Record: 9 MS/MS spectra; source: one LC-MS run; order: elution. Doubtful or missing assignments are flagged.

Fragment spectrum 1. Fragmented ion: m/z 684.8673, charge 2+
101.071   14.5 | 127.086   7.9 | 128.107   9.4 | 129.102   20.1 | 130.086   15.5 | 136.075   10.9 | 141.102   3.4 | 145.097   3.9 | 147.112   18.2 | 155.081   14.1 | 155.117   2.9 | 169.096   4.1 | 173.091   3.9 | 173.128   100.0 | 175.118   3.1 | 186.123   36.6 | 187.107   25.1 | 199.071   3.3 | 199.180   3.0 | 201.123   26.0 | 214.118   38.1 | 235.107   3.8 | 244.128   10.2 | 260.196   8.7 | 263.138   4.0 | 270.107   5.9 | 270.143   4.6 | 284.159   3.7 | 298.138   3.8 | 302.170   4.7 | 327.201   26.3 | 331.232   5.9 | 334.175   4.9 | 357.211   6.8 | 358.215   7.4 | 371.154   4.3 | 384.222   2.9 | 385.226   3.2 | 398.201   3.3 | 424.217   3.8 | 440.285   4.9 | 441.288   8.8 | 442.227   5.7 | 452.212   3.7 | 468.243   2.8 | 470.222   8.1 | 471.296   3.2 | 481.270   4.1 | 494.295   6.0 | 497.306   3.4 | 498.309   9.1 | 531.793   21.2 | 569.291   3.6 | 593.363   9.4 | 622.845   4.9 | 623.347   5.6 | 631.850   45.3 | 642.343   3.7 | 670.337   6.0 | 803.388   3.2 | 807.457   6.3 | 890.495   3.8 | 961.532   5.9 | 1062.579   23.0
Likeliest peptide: unknown
Observed mass: 1367.720 Da

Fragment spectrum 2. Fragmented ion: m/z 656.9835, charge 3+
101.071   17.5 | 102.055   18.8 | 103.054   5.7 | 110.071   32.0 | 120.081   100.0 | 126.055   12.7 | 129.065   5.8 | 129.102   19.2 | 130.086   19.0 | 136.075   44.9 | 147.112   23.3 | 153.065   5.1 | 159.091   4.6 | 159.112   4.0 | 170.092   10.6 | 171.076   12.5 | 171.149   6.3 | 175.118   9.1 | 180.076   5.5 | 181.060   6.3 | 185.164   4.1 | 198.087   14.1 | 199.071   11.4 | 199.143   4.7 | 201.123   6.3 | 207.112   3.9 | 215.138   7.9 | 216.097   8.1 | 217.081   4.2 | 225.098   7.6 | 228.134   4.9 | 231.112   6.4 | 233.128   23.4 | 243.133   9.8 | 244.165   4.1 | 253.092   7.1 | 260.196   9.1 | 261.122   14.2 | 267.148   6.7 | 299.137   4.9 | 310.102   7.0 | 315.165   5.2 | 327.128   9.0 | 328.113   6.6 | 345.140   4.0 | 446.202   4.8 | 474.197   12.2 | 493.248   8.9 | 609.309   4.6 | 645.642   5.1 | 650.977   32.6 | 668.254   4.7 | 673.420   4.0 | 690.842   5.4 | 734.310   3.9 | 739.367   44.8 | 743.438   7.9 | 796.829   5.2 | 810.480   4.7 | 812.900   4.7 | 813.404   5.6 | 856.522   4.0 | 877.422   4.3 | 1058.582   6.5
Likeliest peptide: unidentified
Observed mass: 1967.929 Da

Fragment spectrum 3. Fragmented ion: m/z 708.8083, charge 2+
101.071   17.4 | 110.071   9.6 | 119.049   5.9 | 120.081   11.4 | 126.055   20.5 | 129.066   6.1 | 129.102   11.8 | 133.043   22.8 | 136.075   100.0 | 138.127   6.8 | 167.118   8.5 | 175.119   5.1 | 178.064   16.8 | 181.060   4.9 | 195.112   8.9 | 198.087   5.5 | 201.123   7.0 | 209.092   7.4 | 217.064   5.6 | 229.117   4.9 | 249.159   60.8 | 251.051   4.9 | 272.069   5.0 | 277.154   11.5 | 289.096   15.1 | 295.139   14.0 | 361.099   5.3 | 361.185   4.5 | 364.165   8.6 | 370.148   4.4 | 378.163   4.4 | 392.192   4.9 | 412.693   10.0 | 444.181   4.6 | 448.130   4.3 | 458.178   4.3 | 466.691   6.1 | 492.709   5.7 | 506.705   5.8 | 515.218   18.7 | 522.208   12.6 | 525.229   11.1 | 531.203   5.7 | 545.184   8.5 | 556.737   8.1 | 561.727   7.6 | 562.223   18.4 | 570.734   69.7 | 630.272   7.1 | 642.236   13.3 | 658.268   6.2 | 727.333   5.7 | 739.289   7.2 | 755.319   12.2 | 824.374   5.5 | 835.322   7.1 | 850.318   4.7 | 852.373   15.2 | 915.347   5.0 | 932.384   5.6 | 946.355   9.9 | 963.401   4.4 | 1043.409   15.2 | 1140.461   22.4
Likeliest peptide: none found
Observed mass: 1415.602 Da

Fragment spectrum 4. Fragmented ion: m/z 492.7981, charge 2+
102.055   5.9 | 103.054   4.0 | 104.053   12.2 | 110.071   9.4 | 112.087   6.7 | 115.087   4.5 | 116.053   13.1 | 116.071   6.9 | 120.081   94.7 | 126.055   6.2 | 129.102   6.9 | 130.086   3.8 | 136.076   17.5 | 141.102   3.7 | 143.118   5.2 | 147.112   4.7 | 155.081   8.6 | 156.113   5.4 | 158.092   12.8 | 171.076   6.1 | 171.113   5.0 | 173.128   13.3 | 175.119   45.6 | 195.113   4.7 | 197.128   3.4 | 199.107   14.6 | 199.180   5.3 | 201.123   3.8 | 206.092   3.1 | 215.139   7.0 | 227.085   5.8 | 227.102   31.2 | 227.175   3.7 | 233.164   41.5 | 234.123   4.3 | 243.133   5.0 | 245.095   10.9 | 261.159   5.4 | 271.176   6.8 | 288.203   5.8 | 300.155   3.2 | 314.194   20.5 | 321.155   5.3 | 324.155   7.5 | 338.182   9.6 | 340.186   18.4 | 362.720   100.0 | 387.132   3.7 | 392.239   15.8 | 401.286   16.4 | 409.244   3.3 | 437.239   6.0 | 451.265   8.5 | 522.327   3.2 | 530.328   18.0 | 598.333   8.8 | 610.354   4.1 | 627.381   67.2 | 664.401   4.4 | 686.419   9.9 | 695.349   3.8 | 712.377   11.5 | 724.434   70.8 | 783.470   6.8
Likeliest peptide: FIPPELLR
P(correct): 95%
Modifications: none
Chemical formula: C48H77N11O11
Calculated monoisotopic mass: 983.5804 Da
Error: +1.3 ppm
Explained intensity: 70%
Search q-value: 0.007
Observed mass: 983.582 Da
Interpreted peaks: 362.72 -> y(6) 2+; 120.08 -> imm(F); 724.43 -> y(6); 627.38 -> y(5); 175.12 -> y(1); 233.16 -> a(2); 227.10 -> PE internal; 314.19 -> y(5) 2+; 340.19 -> PEL internal; 530.33 -> y(4); 401.29 -> y(3); 199.11 -> PE-CO internal; 158.09 -> y(1)-NH3; 324.16 -> PPE internal; 215.14 -> EL-CO internal; 271.18 -> y(2)-NH3; 112.09 -> imm(R-NH3); 437.24 -> IPPE internal; 102.06 -> imm(E); 288.20 -> y(2); 261.16 -> b(2); 199.18 -> LL-CO internal; 243.13 -> EL internal; 195.11 -> PP internal; 610.35 -> y(5)-NH3; 227.18 -> LL internal

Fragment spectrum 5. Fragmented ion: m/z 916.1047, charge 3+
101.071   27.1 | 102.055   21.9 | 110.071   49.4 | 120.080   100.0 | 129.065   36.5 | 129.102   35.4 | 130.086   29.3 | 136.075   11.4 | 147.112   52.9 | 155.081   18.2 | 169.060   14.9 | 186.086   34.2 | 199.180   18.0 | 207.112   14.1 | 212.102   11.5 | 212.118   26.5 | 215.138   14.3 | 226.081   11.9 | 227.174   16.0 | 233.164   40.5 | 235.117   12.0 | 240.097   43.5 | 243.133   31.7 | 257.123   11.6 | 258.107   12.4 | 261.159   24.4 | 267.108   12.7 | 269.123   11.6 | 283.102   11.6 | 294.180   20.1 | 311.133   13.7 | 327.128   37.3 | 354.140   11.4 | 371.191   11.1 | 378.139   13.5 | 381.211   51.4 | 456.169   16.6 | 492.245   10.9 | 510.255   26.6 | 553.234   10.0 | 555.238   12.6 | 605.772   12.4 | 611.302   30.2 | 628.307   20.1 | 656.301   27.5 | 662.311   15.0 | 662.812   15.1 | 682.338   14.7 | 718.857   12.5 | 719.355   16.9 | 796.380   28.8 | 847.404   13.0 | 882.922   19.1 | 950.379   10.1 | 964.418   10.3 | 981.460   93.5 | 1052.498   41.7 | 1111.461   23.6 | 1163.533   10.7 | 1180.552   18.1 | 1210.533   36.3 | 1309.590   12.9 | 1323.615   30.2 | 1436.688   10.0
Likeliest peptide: no peptide assigned
Observed mass: 2745.292 Da

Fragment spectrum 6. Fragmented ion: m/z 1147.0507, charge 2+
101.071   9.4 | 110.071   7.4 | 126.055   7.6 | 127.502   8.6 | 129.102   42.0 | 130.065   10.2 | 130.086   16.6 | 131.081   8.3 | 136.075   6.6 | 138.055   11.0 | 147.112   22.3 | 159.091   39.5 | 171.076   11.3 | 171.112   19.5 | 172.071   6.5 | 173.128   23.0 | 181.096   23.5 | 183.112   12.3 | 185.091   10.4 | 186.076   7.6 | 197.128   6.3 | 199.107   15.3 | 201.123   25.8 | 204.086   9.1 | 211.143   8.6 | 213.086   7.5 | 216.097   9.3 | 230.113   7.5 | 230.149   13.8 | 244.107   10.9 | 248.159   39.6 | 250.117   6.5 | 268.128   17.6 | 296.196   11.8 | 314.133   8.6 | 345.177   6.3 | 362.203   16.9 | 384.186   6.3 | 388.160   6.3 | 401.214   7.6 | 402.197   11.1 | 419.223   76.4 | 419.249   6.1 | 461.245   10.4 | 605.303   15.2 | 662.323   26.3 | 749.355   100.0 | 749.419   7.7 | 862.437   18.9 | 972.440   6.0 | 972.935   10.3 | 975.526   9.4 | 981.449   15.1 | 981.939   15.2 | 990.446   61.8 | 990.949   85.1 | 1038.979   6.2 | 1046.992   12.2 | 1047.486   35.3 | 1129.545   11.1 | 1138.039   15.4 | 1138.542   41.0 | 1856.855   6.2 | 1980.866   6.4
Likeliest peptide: no peptide assigned
Observed mass: 2292.087 Da

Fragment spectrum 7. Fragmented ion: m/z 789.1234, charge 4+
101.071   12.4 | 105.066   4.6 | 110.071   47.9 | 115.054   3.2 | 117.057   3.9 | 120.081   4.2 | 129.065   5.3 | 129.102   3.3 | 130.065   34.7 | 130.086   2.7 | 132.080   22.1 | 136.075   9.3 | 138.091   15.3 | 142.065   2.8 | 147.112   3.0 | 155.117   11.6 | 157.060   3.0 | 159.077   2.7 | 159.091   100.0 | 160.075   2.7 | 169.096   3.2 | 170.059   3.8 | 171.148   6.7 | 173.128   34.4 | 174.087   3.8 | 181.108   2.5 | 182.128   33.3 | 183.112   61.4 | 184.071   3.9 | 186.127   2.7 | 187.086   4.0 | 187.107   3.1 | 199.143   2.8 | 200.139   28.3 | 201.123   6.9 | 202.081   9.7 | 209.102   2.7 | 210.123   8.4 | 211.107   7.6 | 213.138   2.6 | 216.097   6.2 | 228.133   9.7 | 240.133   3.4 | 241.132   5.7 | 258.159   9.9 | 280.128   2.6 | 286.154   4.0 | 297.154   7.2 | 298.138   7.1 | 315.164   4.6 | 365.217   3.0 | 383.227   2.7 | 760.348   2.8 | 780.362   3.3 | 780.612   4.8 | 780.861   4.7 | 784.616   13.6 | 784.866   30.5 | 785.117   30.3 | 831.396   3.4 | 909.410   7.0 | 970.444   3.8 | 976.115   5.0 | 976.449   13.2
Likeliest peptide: unassigned
Observed mass: 3152.464 Da

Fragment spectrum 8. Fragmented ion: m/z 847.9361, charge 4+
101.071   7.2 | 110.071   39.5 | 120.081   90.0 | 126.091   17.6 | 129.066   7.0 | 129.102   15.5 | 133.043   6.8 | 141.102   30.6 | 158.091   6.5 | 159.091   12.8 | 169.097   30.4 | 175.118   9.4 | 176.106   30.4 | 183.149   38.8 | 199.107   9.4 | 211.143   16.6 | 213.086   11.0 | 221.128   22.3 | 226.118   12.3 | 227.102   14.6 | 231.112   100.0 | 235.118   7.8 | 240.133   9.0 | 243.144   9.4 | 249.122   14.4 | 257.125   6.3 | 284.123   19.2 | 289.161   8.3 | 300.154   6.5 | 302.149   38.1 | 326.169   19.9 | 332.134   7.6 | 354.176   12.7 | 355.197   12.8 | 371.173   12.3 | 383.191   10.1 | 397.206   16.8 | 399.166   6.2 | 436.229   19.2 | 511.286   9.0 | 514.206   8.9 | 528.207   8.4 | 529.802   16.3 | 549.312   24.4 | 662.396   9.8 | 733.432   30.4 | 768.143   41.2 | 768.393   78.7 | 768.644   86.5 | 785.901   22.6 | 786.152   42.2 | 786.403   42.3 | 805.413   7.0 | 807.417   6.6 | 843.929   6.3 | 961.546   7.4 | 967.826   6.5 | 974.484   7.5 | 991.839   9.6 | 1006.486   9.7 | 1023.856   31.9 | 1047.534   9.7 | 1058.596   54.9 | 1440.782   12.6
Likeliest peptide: FTAPAGQC[Carbamidomethyl]PIIHPDWEKPEGVPIDAIIFGGR
P(correct): 90%
Modifications: carbamidomethylation on C8
Chemical formula: C156H234N40O43S
Calculated monoisotopic mass: 3387.7074 Da
Error: +2.3 ppm
Explained intensity: 90%
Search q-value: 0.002
Observed mass: 3387.715 Da
Interpreted peaks: 231.11 -> b(2)-H2O; 120.08 -> imm(F); 768.64 -> y(28) 4+ 13C2; 768.39 -> y(28) 4+ 13C; 1058.60 -> y(10); 786.40 -> y(29) 4+ 13C2; 786.15 -> y(29) 4+ 13C; 768.14 -> y(28) 4+; 110.07 -> imm(H); 183.15 -> PI-CO internal; 302.15 -> b(3)-H2O; 1023.86 -> y(28) 3+; 141.10 -> AP-CO internal; 733.43 -> y(7); 169.10 -> AP internal; 549.31 -> y(5); 785.90 -> y(29) 4+; 221.13 -> a(2); 326.17 -> PID internal; 284.12 -> PEG internal; 436.23 -> y(4); 397.21 -> PIDA internal; 211.14 -> PI internal; 529.80 -> y(10) 2+; 227.10 -> PE internal; 249.12 -> b(2); 159.09 -> imm(W); 355.20 -> EKP internal; 354.18 -> PAGQ internal; 1440.78 -> y(14); 226.12 -> PAG internal; 371.17 -> C[Carbamidomethyl]PI internal; 213.09 -> PD internal; 383.19 -> PEGV internal; 662.40 -> y(6); 1047.53 -> y(29) 3+; 199.11 -> PE-CO internal; 175.12 -> y(1); 240.13 -> APA internal; 514.21 -> PAGQC[Carbamidomethyl] internal; 528.21 -> PDWE internal; 289.16 -> y(3); 235.12 -> HP internal; 961.55 -> y(9); 101.07 -> imm(Q); 129.07 -> AG internal; 133.04 -> imm(C(cam)); 158.09 -> y(1)-NH3; 967.83 -> y(26) 3+; 300.15 -> IDA internal; 257.13 -> AGQ internal; 399.17 -> PDW internal

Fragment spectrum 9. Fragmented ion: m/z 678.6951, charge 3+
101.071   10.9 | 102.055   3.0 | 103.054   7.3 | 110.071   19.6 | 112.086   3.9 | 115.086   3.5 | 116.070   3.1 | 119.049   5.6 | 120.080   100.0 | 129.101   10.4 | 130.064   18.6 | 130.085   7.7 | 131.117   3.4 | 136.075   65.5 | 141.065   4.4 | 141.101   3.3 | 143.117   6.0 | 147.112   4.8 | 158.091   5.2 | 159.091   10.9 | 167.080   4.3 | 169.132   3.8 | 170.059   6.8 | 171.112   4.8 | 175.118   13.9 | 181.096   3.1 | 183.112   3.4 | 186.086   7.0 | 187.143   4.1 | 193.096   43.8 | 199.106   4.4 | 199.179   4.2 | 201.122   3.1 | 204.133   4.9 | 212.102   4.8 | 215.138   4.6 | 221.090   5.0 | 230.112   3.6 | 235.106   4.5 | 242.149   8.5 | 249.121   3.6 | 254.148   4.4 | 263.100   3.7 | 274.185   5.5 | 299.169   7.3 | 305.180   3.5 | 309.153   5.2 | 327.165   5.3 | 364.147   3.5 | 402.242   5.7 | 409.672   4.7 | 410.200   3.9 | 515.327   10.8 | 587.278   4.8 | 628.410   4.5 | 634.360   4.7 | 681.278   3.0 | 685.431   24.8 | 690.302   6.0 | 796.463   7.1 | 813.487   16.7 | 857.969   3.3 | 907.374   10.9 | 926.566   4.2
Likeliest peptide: DGFPTQTFDVIQGLLQVR
P(correct): 99%
Modifications: none
Chemical formula: C92H144N24O28
Calculated monoisotopic mass: 2033.0582 Da
Error: +2.6 ppm
Explained intensity: 41%
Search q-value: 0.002
Observed mass: 2033.063 Da
Interpreted peaks: 120.08 -> imm(F); 685.43 -> y(6); 813.49 -> y(7); 175.12 -> y(1); 101.07 -> imm(Q); 515.33 -> y(4); 299.17 -> IQG internal; 796.46 -> y(7)-NH3; 690.30 -> PTQTFD internal; 402.24 -> y(3); 274.19 -> y(2); 327.17 -> PTQ internal; 309.15 -> PTQ-H2O internal; 158.09 -> y(1)-NH3; 628.41 -> y(5); 926.57 -> y(8); 112.09 -> imm(R-NH3); 364.15 -> TFD internal; 857.97 -> y(15) 2+

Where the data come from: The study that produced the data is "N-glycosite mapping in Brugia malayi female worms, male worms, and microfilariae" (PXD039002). The sample was prepared from Brugia malayi. Experimental condition: material: microfilariae; time: microfilariae; treatment: PNGase F deglycosylation in 18O water; extract: total tryptic peptides (no enrichment). The protease here was trypsin. MS/MS on Q Exactive, fragmentation by HCD.